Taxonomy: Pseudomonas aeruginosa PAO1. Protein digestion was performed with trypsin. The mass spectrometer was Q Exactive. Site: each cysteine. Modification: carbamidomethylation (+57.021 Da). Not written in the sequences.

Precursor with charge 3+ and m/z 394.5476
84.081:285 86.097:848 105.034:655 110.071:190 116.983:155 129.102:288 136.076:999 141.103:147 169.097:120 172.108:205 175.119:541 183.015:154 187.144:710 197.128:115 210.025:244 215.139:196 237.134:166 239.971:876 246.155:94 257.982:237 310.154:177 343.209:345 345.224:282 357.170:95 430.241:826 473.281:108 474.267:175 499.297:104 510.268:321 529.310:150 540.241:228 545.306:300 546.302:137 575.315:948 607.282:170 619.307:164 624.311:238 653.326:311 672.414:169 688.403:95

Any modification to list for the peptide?
No, nothing to report.

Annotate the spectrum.
y1 +R = 175.119, y2 +A = 246.155, y3 +P = 343.209, y3++ = 172.108, y4 +S = 430.241, y5 +V = 529.310, b2 +VH = 237.134, b5 +SSE = 540.241, b6 +L = 653.326, immonium L/I = 86.097, immonium H = 110.071

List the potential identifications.
1. VHSSELVSPAR, probability 99%

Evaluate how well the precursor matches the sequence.
Calc. m/z 394.5473, error +0.8 ppm.

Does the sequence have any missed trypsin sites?
Zero missed sites.

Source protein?
Aminomethyltransferase (gcvT, Q9HTX5), residues 153 to 163.